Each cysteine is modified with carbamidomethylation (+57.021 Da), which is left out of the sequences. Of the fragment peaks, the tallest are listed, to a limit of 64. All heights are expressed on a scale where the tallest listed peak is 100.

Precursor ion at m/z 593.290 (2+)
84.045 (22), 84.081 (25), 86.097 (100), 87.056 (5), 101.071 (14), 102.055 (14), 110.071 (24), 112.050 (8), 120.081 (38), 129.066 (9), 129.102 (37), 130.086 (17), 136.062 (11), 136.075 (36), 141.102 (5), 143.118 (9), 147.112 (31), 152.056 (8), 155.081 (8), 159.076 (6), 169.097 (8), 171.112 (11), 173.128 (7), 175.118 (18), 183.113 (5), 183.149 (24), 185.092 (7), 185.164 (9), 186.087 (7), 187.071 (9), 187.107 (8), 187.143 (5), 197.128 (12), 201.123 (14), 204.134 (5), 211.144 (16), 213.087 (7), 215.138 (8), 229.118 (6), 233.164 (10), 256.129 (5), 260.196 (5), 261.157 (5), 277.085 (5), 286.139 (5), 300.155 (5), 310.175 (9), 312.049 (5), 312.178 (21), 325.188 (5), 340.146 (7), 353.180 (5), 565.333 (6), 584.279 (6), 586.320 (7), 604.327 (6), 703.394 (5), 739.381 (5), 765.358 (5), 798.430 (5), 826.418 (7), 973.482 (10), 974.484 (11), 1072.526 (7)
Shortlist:
  QFNGPGFQYK (prob. 75%)
Observed mass: 1184.565 Da
Fragment matches:
84.045 22 immonium Q-NH3
84.081 25 immonium K-NH3
86.097 100 ?
87.056 5 immonium N
101.071 14 a1+
102.055 14 ?
110.071 24 ?
112.050 8 ?
120.081 38 immonium F
129.066 9 ?
129.102 37 y1-H2O+
130.086 17 y1-NH3+
136.062 11 ?
136.075 36 immonium Y
141.102 5 ?
143.118 9 ?
147.112 31 y1+
152.056 8 ?
155.081 8 ?
159.076 6 ?
169.097 8 ?
171.112 11 ?
173.128 7 ?
175.118 18 ?
183.113 5 ?
183.149 24 ?
185.092 7 ?
185.164 9 ?
186.087 7 ?
187.071 9 ?
187.107 8 ?
187.143 5 ?
197.128 12 ?
201.123 14 ?
204.134 5 ?
211.144 16 ?
213.087 7 ?
215.138 8 ?
229.118 6 ?
233.164 10 ?
256.129 5 ?
260.196 5 ?
261.157 5 ?
277.085 5 ?
286.139 5 ?
300.155 5 ?
310.175 9 y2+
312.049 5 ?
312.178 21 ?
325.188 5 ?
340.146 7 ?
353.180 5 ?
565.333 6 ?
584.279 6 precursor-H2O++
586.320 7 ?
604.327 6 ?
703.394 5 ?
739.381 5 y6+
765.358 5 ?
798.430 5 ?
826.418 7 ?
973.482 10 ?
974.484 11 ?
1072.526 7 ?

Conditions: Taxonomy: Danio rerio. TCA precipitation, PreOmics iST tryptic digestion, C18 nanoLC (180 min gradient), Q Exactive Plus DDA top10 positive mode, label-free spectral counts. Experimental condition: material: whole brain homogenate. Proteolytic enzyme: trypsin.